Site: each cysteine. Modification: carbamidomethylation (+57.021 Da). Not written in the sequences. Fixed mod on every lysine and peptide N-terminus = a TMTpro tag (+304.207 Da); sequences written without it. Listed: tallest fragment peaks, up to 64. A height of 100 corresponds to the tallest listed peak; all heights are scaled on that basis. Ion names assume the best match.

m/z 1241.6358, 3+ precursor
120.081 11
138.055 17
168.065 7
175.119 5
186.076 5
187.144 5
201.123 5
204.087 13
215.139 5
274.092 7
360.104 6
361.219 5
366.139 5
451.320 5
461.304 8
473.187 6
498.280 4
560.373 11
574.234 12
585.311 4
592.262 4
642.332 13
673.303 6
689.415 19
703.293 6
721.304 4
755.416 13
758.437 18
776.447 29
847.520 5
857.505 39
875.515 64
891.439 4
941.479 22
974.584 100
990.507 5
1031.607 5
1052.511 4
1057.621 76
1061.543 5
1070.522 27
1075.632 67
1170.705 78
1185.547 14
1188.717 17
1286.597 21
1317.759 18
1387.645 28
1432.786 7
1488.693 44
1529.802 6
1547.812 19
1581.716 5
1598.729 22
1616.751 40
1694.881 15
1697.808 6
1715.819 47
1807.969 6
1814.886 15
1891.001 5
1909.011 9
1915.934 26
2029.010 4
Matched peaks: 175.12: y1 +R, 361.22: y3 +SV, 498.28: y4 +H, 585.31: y5 +S, 642.33: y6 +G, 755.42: y7 +L, 941.48: y9 +GE, 1070.52: y10 +E, 1185.55: y11 +D, 1286.60: y12 +T, 1387.65: y13 +T, 1488.69: y14 +T, 1616.75: y15 +Q, 1715.82: y16 +V, 1814.89: y17 +V, 1915.93: y18 +T, 2029.01: y19 +I, 461.30: b2 +GV, 560.37: b3 +V, 689.42: b4 +E, 776.45: b5 +S, 875.52: b6 +V, 974.58: b7 +V, 1075.63: b8 +T, 1188.72: b9 +I, 1317.76: b10 +E, 1432.79: b11 +D, 1547.81: b12 +D, 1694.88: b13 +F, 1807.97: b14 +I, 1909.01: b15 +T, 1052.51: y10-H2O, 1598.73: y15-H2O, 1697.81: y16-H2O, 758.44: b5-H2O, 857.51: b6-H2O, 1057.62: b8-H2O, 1170.71: b9-H2O, 1529.80: b12-H2O, 1891.00: b15-H2O, 847.52: a6, 187.14: internal-TI-CO, 201.12: internal-VT, 215.14: internal-TI, 360.10: internal-EDD, 473.19: internal-IEDD, 120.08: imm. F
Shortlist:
1. GVVESVVTIEDDFITVVQTTTDEGELGSHSVR | 99%
Error: -0.1 ppm
Intensity explained: 90%
Protein: Microtubule-associated protein 2 (Map2, P15146)
Taxon: Rattus norvegicus
Observed mass: 3721.886 Da

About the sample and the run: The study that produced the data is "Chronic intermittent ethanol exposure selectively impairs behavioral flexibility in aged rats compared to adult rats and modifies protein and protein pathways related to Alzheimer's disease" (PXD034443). Taxonomy: Rattus norvegicus. Recorded for this sample: material: hippocampus; time: young adult (8 weeks old at start); tmt mix: ethanol gavage and water gavage rats; fraction: 15. Enzyme used for proteolysis: trypsin. Instrument of acquisition: Q Exactive HF.